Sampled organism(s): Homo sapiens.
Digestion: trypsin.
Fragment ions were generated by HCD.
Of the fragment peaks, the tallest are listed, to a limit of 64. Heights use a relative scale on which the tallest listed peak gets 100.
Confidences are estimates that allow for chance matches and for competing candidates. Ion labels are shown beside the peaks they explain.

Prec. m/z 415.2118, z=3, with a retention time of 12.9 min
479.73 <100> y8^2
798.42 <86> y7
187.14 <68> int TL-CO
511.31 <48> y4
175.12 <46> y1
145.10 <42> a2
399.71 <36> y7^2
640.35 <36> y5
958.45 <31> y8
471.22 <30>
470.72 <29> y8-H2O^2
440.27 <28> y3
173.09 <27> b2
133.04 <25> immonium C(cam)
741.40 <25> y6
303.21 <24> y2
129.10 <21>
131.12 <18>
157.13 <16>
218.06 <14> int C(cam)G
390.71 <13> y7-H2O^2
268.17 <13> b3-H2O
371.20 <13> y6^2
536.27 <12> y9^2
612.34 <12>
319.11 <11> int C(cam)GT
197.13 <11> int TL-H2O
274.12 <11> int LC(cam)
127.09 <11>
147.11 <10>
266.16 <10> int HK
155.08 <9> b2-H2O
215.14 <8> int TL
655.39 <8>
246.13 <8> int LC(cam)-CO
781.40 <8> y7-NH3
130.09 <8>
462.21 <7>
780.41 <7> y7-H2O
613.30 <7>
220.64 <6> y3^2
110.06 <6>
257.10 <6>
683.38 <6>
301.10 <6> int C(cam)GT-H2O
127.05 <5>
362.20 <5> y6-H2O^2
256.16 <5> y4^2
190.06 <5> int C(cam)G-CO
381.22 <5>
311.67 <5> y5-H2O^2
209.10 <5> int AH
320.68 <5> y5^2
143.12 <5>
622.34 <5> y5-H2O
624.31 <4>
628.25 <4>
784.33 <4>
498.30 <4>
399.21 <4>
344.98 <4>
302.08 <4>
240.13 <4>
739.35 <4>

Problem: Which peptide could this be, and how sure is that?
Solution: ATLC(cam)GTEAHKR
Assignment confidence: 99%

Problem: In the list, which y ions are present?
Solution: y1, y2, y3, y4, y5, y6, y7, y8 and y9.

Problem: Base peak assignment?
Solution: m/z 479.73 is y8^2: the last 8 residues (CGTEAHKR), charge 2+.